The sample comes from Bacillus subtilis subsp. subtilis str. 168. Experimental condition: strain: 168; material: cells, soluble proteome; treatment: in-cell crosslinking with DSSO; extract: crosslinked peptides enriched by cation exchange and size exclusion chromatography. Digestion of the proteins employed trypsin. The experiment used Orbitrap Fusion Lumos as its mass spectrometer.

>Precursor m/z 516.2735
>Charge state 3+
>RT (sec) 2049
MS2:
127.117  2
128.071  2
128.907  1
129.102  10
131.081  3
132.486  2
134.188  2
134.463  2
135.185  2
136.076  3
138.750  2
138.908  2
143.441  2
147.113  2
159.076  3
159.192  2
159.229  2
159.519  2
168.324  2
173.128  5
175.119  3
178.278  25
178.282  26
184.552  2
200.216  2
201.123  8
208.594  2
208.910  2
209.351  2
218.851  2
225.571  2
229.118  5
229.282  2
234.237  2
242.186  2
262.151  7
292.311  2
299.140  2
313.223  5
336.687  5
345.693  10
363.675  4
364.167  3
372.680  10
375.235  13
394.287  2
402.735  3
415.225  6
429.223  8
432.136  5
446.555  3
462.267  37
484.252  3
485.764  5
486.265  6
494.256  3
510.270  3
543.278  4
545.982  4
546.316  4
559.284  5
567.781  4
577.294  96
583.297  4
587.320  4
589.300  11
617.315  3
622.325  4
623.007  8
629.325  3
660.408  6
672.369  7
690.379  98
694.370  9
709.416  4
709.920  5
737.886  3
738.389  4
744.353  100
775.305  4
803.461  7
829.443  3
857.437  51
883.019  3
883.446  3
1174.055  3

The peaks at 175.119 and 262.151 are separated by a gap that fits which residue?
Observed difference: 87.032. Matching residue: serine (S). Residue mass: 87.032.

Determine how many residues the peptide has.
Peptide length = 14 residues.

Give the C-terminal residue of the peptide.
Arginine, written R.

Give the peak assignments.
131.081 → internal-AS-CO
159.076 → internal-AS
173.128 → internal-SI-CO
175.119 → y1
201.123 → internal-SI
229.118 → internal-DI
242.186 → b2
262.151 → y2
313.223 → b3
336.687 → y6-H2O(2+)
345.693 → y6(2+)
363.675 → b7-H2O(2+)
364.167 → b7-NH3(2+)
372.680 → b7(2+)
375.235 → y3
429.223 → b8(2+)
432.136 → internal-SDND
462.267 → y4
485.764 → b9(2+)
510.270 → precursor-H2O(3+)
543.278 → b10(2+)
559.284 → y5-H2O
577.294 → y5
629.325 → b6
672.369 → y6-H2O
690.379 → y6
744.353 → b7
803.461 → y7
829.443 → a8
857.437 → b8

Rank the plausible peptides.
KIASDNDILDSISR (99%)

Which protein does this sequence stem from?
Uncharacterized ABC transporter ATP-binding protein YybJ (yybJ, P37494), residues 102 to 115.

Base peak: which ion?
Peak at m/z 744.353, assigned b7: the first 7 residues (KIASDND), charge 1+.

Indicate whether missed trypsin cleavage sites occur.
1, located after K1.

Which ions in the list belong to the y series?
y1, y2, y3, y4, y5, y6 and y7.